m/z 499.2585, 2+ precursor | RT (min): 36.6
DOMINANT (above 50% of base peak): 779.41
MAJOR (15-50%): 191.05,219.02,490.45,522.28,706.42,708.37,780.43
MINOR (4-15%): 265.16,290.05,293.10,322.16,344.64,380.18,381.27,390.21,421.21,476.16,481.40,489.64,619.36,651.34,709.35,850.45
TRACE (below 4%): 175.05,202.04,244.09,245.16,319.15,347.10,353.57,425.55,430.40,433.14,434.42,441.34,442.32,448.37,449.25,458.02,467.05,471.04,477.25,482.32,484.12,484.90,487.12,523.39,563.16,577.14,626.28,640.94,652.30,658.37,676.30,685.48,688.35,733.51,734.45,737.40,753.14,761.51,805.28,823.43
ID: FAAGETVFR
Assignment confidence: high
Next best: none in contention
Modified residues: none | Theoretical neutral mass: 996.5029 Da | Explained intensity: 68% | Bonds covered: 7 of 8
What each peak is: y2 322.16; y3 421.21; y4 522.28; y5 651.34; y6 708.37; y7 779.41; y7++ 390.21; y8 850.45; b2 219.02; b3 290.05; b4 347.10; b5 476.16; b6 577.14; b7 676.30; b7-H2O 658.37; a2 191.05; precursor-H2O++ 490.45; b5 isotope 477.25; y4 isotope 523.39; y5 isotope 652.30; y6 isotope 709.35; y7 isotope 780.43

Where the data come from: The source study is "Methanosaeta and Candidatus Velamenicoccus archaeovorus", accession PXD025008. Differential ultracentrifugation (10 000 S and 100 S), protein extraction, SDS-PAGE with 10 slices per lane, in-gel trypsin digestion, C18 ZipTip cleanup, Easy-nLC II nano-HPLC with LTQ Orbitrap Velos MS/MS. Sample conditions: run type: fraction series; organism: Methanosaeta and Candidatus Velamenicoccus archaeovorus (enrichment culture); material: cells; medium: methanogenic medium with limonene as carbon source; extract: 10 000 S pellet (10kS cells); fraction: gel slice 02. Proteolysis was carried out with trypsin. Instrument = LTQ Orbitrap Velos; fragmentation = CID. Fragment masses are of low resolution, good to about 0.5 m/z.